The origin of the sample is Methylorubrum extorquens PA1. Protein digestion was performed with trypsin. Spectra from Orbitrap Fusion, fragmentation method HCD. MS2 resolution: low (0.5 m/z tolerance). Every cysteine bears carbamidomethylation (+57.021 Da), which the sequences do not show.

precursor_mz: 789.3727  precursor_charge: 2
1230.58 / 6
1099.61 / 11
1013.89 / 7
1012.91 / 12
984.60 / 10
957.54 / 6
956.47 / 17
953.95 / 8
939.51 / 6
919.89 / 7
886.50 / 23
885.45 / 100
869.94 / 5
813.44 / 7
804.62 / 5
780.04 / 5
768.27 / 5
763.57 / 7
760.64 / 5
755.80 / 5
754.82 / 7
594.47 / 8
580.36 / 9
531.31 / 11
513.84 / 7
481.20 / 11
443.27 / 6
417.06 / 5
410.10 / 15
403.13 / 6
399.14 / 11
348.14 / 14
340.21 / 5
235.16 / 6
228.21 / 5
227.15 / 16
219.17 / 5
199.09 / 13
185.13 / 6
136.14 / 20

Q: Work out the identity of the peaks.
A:
136.14 → Y immonium
185.13 → b2
348.14 → b3
399.14 → y4-H2O
443.27 → y9++
531.31 → y5
594.47 → b5
885.45 → y9
886.50 → y9 13C
984.60 → y10
1099.61 → y11
1230.58 → y12

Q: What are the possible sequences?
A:
* LAYMDVPAADNANGR: 0.99

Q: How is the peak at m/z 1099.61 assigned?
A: The ion at m/z 1099.61 is y11, corresponding to the last 11 residues (DVPAADNANGR), charge 1+.